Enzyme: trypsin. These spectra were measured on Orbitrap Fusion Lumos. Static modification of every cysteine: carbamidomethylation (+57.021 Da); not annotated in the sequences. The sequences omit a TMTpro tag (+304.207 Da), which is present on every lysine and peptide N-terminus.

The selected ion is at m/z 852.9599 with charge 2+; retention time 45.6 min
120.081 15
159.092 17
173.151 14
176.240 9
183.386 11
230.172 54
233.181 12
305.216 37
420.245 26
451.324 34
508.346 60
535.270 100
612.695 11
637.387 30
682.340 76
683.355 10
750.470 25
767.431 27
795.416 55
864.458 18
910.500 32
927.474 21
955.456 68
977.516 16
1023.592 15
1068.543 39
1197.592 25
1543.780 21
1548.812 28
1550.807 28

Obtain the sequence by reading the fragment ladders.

Charge 2+ and m/z 852.9599 put the neutral mass of the precursor at 1703.905 Da.

y series, read from the C-terminus, beginning at water plus a proton (19.018):
y1 451.324: +432.306 = K(+304.21)
y2 508.346: +57.022 = G
y3 637.387: +129.041 = E
y4 750.470: +113.083 = L/I
y5 910.500: +160.030 = C(+57.02)
y6 1023.592: +113.092 = L/I
Subtracting the last y ion from MH+: 681.32 = a stretch that the mass alone does not identify

b series, N-terminal residue first, counted from a proton (1.007):
b1 420.245: +419.238 = D with the terminal +304.21
b2 535.270: +115.025 = D
b3 682.340: +147.070 = F
b4 795.416: +113.076 = L/I
b5 955.456: +160.040 = C(+57.02)
b6 1068.543: +113.087 = L/I
b7 1197.592: +129.049 = E
Last b ion to whole peptide (MH+, less water): 489.31 = possibly G + K(+304.21)

The matched peptide is DDFLCLEGK, calculated mass 1703.905 Da. The mass differences alone cannot distinguish L from I.

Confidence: high, 99%
Peaks accounted for:
120.081 → imm. F
305.216 → whole tag
420.245 → b1+
451.324 → y1+
508.346 → y2+
535.270 → b2+
637.387 → y3+
682.340 → b3+
750.470 → y4+
767.431 → a4+
795.416 → b4+
910.500 → y5+
955.456 → b5+
1023.592 → y6+
1068.543 → b6+
1197.592 → b7+